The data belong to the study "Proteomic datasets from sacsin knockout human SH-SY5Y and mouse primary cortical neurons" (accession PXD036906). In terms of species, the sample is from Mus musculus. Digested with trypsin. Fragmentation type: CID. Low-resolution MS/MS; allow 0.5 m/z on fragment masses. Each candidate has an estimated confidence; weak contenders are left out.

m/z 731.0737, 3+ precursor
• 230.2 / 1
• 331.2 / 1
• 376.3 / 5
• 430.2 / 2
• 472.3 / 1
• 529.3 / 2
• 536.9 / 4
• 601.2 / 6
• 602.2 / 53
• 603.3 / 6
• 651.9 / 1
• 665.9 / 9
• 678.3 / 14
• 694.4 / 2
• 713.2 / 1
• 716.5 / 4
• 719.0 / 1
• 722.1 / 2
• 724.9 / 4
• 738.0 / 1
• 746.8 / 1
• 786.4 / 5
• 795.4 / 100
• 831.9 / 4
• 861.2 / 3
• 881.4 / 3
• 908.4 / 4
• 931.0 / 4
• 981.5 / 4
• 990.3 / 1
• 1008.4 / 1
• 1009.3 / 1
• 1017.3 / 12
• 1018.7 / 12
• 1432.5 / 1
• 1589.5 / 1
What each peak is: 331.2 = b1, 376.3 = y1, 430.2 = b2, 529.3 = b3, 536.9 = b6^2+, 601.2 = b7^2+, 602.2 = y3, 603.3 = y3 13C, 665.9 = b8^2+, 694.4 = b9^2+, 795.4 = b11^2+, 831.9 = y11^2+, 861.2 = y6, 881.4 = y12^2+, 908.4 = b13^2+, 931.0 = y13^2+
Likeliest peptide: [TMT6plex]-TVVGK[TMT6plex]EEEGSDPEK[TMT6plex], probability 99%
Modified residues: a TMT 6/10/11-plex tag on the N-terminus, a TMT 6/10/11-plex tag on K5 and a TMT 6/10/11-plex tag on K14 | Formula: C86[13C]12H162N19[15N]3O33 | Theoretical neutral mass: 2190.1988 Da | Mass error: +0.2 ppm | Explained intensity: 74% | Backbone bonds with an ion: 9 of 13 | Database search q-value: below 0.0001 | From protein: Phospholipid-transporting ATPase ABCA3 (Abca3, Q8R420) | Location: 499-512 | Order taken from the database: G4-E6, S10-D11, P12-E13